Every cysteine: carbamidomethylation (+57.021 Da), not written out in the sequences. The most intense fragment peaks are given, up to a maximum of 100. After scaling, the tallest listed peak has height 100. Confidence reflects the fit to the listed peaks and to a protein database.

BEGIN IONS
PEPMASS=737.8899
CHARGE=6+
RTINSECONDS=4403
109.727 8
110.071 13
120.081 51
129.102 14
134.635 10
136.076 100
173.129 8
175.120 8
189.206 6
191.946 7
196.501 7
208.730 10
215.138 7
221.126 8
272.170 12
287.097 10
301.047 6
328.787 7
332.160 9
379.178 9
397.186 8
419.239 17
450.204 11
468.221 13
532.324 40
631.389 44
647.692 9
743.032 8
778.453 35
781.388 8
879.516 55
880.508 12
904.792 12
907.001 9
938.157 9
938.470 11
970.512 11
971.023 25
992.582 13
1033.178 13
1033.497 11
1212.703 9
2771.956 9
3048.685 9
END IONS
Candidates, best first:
1) ASHTAPQVLFSHREPPLELKDTDAAVGDNIGYITFVLFPR (prob. 90%)
Modifications: none
Precursor mass error: +3.4 ppm
Bonds covered: 13 of 39
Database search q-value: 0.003
Taxon: Homo sapiens
Observed mass: 4421.296 Da
Fragment assignments:
- imm Y, 136.08
- y7, 879.52
- imm F, 120.08
- y5, 631.39
- y4, 532.32
- y6, 778.45
- y3, 419.24
- b5, 468.22
- imm H, 110.07
- y8, 992.58
- b29+++, 1033.18
- b25+++, 904.79
- y2, 272.17
- b5-H2O, 450.20
- internal-GDN, 287.10
- b4-H2O, 379.18
- b4, 397.19
- b14++, 781.39
- y1, 175.12
- internal-IT, 215.14

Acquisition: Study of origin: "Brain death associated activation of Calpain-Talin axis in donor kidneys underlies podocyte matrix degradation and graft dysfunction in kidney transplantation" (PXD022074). Origin (species): Homo sapiens. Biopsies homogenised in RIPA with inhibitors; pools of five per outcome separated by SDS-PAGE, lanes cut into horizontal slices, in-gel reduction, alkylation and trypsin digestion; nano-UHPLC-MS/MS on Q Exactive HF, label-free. Sample conditions: run type: fraction series; material: kidney cortex biopsy, pooled; fraction: gel slice 17. Protease used: trypsin. The mass spectrometer was Q Exactive HF.